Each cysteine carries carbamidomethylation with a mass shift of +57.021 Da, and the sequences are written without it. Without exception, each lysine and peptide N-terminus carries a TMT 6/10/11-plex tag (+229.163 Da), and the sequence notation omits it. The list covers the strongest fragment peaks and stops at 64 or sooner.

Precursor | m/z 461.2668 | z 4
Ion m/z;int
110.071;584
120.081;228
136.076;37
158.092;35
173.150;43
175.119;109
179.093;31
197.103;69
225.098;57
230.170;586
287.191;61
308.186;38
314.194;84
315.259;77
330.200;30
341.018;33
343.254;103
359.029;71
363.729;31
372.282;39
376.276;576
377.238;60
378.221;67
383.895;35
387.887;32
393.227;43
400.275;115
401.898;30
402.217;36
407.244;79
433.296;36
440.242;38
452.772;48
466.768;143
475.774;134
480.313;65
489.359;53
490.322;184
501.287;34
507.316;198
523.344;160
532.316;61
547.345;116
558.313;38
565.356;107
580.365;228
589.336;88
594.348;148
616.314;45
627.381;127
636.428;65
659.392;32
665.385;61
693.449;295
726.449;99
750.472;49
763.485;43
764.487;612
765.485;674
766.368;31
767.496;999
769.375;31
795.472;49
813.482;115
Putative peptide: FIHVSHLNASMK - firm
Mods: only the fixed ones
Elemental formula: C78[13C]8H138N20[15N]2O20S
Calculated monoisotopic mass: 1841.0388 Da
Matched intensity: 43%
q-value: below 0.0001
Precursor neutral mass: 1841.038 Da
Fragment matches: imm. H 110.071, imm. F 120.081, cleaved tag 230.170, b3(2+) 314.194, b4(2+) 363.729, y1 376.276, b1 377.238, b8(3+) 393.227, b5(2+) 407.244, b6-H2O(2+) 466.768, b6(2+) 475.774, b2 490.322, y2 507.316, b7(2+) 532.316, b8(2+) 589.336, y3 594.348, b3 627.381, y4 665.385, b4 726.449, b5-H2O 795.472, b5 813.482

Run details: The material is from Mus musculus. Experimental condition: strain: C57BL/6N; sex: male and female mixed in TMT set. enzyme=trypsin. Which instrument and fragmentation? Orbitrap Exploris 240 and HCD.